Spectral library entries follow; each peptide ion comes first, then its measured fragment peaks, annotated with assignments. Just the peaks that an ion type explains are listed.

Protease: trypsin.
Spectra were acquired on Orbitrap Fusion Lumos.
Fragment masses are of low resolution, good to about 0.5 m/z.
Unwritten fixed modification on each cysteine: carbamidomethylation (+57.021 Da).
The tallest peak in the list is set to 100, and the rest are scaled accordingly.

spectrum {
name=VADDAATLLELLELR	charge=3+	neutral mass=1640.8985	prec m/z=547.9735
| mass | Intensity | label |
| ---: | ---: | ---: |
| 171.09 | 2.8 | b2 |
| 175.10 | 3.6 | y1 |
| 288.18 | 15.4 | y2 |
| 373.21 | 4.2 | a4 |
| 379.27 | 2.7 | b8++ |
| 399.30 | 3.4 | y3-H2O |
| 401.23 | 2.8 | b4 |
| 417.32 | 27.6 | y3 |
| 435.90 | 3.8 | b9++ |
| 444.21 | 6.0 | a5 |
| 454.24 | 3.3 | b5-H2O |
| 472.25 | 5.0 | b5 |
| 512.41 | 2.0 | y4-H2O |
| 530.37 | 50.6 | y4 |
| 543.27 | 6.7 | b6 |
| 626.30 | 27.4 | b7-H2O |
| 643.45 | 63.8 | y5 |
| 739.40 | 21.9 | b8-H2O |
| 754.48 | 11.3 | y6-H2O |
| 757.38 | 20.0 | b8 |
| 772.49 | 100.0 | y6 |
| 868.57 | 2.6 | y7-NH3 |
| 870.49 | 6.9 | b9 |
| 885.55 | 49.3 | y7 |
| 998.61 | 19.1 | y8 |
| 1099.79 | 8.6 | y9 |
| 1170.82 | 3.5 | y10 |
}
Probability: 0.99

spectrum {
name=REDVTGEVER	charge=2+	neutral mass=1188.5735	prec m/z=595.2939
| mass | Intensity | label |
| ---: | ---: | ---: |
| 175.16 | 16.2 | y1 |
| 286.19 | 9.3 | b2 |
| 401.20 | 27.1 | b3 |
| 403.23 | 10.0 | y3 |
| 500.26 | 9.8 | b4 |
| 586.64 | 100.0 | prec-H2O++ |
| 587.28 | 36.5 | prec-NH3++ |
| 658.35 | 19.9 | b6 |
| 787.42 | 33.4 | b7 |
| 789.53 | 43.5 | y7 |
| 886.50 | 20.3 | b8 |
| 904.58 | 15.1 | y8 |
| 987.53 | 9.6 | a9 |
| 1015.63 | 37.1 | b9 |
| 1033.58 | 14.2 | y9 |
}
Probability: 0.99